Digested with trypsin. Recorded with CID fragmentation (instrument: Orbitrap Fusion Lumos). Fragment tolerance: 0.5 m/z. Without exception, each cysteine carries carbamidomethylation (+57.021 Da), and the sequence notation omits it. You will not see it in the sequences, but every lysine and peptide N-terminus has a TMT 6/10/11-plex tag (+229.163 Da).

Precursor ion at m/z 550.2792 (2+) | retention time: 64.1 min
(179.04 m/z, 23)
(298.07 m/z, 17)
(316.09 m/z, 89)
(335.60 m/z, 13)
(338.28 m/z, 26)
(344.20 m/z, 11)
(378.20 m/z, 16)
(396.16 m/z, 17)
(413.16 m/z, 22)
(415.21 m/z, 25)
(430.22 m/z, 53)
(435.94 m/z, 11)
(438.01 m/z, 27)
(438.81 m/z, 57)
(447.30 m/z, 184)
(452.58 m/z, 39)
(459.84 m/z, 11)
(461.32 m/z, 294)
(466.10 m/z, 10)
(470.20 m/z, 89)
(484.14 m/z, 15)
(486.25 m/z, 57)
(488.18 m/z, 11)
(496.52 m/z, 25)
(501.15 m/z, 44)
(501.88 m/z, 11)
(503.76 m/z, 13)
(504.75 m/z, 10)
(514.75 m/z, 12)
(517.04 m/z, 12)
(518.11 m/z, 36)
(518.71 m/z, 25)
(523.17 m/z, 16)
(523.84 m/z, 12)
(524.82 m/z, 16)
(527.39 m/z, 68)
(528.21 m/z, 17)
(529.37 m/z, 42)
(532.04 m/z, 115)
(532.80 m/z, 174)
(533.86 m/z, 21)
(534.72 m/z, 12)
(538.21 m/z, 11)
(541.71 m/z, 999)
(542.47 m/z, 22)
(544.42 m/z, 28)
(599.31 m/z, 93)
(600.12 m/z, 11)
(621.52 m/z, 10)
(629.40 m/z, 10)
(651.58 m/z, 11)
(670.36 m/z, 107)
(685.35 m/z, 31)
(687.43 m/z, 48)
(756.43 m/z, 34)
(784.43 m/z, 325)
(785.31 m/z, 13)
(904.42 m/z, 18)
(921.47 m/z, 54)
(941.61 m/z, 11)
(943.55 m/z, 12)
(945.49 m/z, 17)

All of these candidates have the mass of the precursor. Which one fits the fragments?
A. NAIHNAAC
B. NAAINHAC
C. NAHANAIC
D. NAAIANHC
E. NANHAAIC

It is D, NAAIANHC.

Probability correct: 99%
Identified fragments: 179.04 = y1+, 316.09 = y2+, 430.22 = y3+, 501.15 = y4+, 685.35 = y6+, 415.21 = b2+, 486.25 = b3+, 599.31 = b4+, 670.36 = b5+, 784.43 = b6+, 921.47 = b7+, 461.32 = b7++, 413.16 = y3-NH3+, 541.71 = p-H2O++, 600.12 = b4+ isotope, 785.31 = b6+ isotope